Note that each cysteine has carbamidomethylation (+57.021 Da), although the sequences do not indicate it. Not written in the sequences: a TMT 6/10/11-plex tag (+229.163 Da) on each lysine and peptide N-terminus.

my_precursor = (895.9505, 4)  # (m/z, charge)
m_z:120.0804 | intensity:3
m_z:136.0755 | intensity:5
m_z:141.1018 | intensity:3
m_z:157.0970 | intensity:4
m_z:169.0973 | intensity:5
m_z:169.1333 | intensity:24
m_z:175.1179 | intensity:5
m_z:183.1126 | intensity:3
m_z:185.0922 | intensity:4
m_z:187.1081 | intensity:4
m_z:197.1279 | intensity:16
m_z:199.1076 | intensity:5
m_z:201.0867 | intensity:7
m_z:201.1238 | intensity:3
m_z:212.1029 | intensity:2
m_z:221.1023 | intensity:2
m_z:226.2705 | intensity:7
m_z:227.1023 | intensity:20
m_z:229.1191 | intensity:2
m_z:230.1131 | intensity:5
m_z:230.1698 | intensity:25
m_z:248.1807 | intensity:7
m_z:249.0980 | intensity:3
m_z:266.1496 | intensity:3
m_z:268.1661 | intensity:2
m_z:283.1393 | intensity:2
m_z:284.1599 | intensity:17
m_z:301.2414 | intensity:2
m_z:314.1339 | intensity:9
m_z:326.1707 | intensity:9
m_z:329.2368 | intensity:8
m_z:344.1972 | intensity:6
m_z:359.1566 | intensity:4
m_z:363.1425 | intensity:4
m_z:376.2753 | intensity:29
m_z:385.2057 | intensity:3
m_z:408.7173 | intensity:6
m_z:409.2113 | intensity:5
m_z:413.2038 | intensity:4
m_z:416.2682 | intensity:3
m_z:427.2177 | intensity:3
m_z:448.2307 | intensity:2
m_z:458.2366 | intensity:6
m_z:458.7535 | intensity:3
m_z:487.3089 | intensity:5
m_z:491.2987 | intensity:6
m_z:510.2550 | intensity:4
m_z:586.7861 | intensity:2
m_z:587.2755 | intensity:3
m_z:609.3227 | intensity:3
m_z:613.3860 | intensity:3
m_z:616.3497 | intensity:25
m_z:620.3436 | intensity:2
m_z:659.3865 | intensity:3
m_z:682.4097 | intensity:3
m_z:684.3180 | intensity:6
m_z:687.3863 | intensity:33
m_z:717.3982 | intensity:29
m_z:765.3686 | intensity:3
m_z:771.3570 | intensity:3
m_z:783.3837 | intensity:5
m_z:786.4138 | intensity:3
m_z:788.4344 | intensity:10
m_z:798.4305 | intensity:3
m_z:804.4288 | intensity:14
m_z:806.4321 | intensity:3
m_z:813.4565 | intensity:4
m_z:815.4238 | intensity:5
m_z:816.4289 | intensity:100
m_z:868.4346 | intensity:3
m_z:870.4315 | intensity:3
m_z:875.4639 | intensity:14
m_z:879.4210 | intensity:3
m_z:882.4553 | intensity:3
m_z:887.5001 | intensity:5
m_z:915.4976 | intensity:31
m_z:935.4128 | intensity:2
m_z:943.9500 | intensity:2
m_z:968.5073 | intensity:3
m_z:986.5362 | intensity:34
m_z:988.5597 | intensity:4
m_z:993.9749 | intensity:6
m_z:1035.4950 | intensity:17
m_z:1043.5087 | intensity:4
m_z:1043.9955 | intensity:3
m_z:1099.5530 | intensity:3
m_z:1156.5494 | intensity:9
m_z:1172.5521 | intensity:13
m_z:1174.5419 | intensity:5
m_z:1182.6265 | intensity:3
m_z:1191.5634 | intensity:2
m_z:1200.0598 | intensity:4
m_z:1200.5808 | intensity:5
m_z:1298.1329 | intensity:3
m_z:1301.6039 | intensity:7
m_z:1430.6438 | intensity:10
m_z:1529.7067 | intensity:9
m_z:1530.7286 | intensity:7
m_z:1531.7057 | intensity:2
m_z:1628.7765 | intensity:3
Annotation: 376.2753 -> y1+, 491.2987 -> y2+, 620.3436 -> y3+, 717.3982 -> y4+, 804.4288 -> y5+, 875.4639 -> y6+, 1035.4950 -> y7+, 1172.5521 -> y8+, 586.7861 -> y8++, 1301.6039 -> y9+, 1430.6438 -> y10+, 1529.7067 -> y11+, 765.3686 -> y11++, 1628.7765 -> y12+, 879.4210 -> y13++, 993.9749 -> y15++, 1043.5087 -> y16++, 1156.5494 -> y18++, 771.3570 -> y18+++, 1200.0598 -> y19++, 1298.1329 -> y21++, 329.2368 -> b1+, 416.2682 -> b2+, 487.3089 -> b3+, 616.3497 -> b4+, 687.3863 -> b5+, 816.4289 -> b6+, 915.4976 -> b7+, 986.5362 -> b8+, 786.4138 -> y5-H2O+, 1191.5634 -> y19-NH3++, 798.4305 -> b6-H2O+, 301.2414 -> a1+, 788.4344 -> a6+, 887.5001 -> a7+, 141.1018 -> internal AP-CO, 157.0970 -> internal SP-CO, 169.0973 -> internal AP, 169.1333 -> internal PV-CO, 183.1126 -> internal VT-H2O, 185.0922 -> internal SP, 187.1081 -> internal VS, 197.1279 -> internal PV, 199.1076 -> internal PE-CO, 201.0867 -> internal AE, 201.1238 -> internal VT, 212.1029 -> internal TQ-H2O, 227.1023 -> internal PE, 229.1191 -> internal EV, 230.1131 -> internal TQ, 266.1496 -> internal PVS-H2O, 268.1661 -> internal VAP, 284.1599 -> internal PVS, 314.1339 -> internal SPE, 326.1707 -> internal PEV, 359.1566 -> internal TQE, 413.2038 -> internal VSPE, 427.2177 -> internal PEVT, 510.2550 -> internal PVSPE, 609.3227 -> internal PVSPEV, 684.3180 -> internal PEVTQE, 230.1698 -> cleaved tag
Peptide: VSAEAEVAPVSPEVTQEVVEEHCASPEDK (0.99)
Formula: C147[13C]8H248N36[15N]2O56S; Matched intensity: 82%; Cleavages seen: 25 of 28; From protein: Microtubule-associated protein 1B (MAP1B, P46821); Protein positions: 1288-1316; Organism: Homo sapiens; Measured neutral mass: 3579.773 Da; Residues the ladder does not order: P9-V10, P12-E13, T15-Q16

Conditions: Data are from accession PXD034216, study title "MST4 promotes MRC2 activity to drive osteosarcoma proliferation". The sample material stems from Homo sapiens. Experimental condition: strain: SaOS-2; material: osteosarcoma cells; tmt mix: MST4 overexpression and empty vector control, three replicates each. The proteins underwent trypsin digestion. Measured on Orbitrap Fusion (HCD).